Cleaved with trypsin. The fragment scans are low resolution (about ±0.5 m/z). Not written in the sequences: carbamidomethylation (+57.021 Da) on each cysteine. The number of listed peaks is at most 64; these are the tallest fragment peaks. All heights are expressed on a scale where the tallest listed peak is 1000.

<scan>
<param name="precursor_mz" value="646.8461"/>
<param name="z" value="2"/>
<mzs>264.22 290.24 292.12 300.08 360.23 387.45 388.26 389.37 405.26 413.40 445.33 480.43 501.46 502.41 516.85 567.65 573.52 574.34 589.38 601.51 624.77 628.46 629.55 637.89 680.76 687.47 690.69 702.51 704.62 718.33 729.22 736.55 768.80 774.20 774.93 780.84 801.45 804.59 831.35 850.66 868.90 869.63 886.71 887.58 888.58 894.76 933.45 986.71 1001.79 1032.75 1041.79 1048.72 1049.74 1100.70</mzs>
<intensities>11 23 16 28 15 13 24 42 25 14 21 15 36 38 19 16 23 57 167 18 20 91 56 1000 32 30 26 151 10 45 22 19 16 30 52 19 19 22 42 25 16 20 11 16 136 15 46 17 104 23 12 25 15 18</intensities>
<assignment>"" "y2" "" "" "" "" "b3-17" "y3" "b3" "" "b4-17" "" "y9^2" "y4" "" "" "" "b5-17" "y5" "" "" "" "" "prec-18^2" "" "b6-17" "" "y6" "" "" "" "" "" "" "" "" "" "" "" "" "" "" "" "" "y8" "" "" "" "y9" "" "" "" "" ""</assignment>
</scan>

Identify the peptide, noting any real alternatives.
{"QYLGELSLVDR": "99%"}

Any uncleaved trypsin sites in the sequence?
None were missed.